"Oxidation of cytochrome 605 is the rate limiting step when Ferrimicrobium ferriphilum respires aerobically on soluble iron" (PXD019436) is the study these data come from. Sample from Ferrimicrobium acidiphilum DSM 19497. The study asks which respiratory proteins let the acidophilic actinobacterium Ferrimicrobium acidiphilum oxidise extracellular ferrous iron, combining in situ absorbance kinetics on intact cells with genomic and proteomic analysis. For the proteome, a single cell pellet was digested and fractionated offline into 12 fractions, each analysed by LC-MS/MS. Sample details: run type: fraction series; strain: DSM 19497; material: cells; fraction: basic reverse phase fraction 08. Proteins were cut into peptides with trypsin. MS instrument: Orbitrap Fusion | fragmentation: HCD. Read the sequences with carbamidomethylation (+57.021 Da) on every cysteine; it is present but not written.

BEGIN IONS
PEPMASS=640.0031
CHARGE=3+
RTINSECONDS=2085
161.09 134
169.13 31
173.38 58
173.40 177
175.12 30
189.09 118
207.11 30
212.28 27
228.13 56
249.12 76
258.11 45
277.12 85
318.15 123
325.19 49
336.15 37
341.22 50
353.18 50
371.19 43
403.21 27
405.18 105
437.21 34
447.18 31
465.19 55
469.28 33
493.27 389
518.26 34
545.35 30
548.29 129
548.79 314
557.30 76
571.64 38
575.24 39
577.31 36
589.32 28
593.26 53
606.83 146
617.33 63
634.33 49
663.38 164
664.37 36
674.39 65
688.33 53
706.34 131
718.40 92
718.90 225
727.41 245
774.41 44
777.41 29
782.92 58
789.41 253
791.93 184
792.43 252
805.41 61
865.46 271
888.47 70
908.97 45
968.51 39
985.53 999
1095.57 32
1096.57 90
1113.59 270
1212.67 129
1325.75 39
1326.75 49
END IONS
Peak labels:
175.12 y1
545.35 y4
674.39 y5
789.41 y6
888.47 y7
985.53 y8
493.27 y8 2+
1113.59 y9
557.30 y9 2+
1212.67 y10
606.83 y10 2+
1325.75 y11
663.38 y11 2+
727.41 y12 2+
791.93 y13 2+
865.46 y14 2+
577.31 y14 3+
189.09 b2
336.15 b3
465.19 b4
593.26 b5
706.34 b6
805.41 b7
968.51 y8-NH3
1096.57 y9-NH3
548.29 y9-H2O 2+
548.79 y9-NH3 2+
718.40 y12-H2O 2+
718.90 y12-NH3 2+
782.92 y13-H2O 2+
318.15 b3-H2O
575.24 b5-H2O
688.33 b6-H2O
161.09 a2
437.21 a4
777.41 a7
634.33 parent-NH3 3+
228.13 internal VQ
249.12 internal FE-CO
258.11 internal EQ
277.12 internal FE
325.19 internal VQP
341.22 internal QLV
353.18 internal EQL-H2O
371.19 internal EQL
405.18 internal FEQ
469.28 internal QLVQ
518.26 internal FEQL
792.43 y13 2+ M+1
1326.75 y11 M+1
First choice: TSFEQLVQPVDEELKR
How sure: confident
Calculated monoisotopic mass: 1916.9844 Da; Error: +1.6 ppm; Share of listed intensity explained: 90%; Backbone bonds with an ion: 12 of 15; From protein: DNA recombination protein RmuC (rmuC, A0A0D8FXR2); Location: 113-128; Measured neutral mass: 1916.987 Da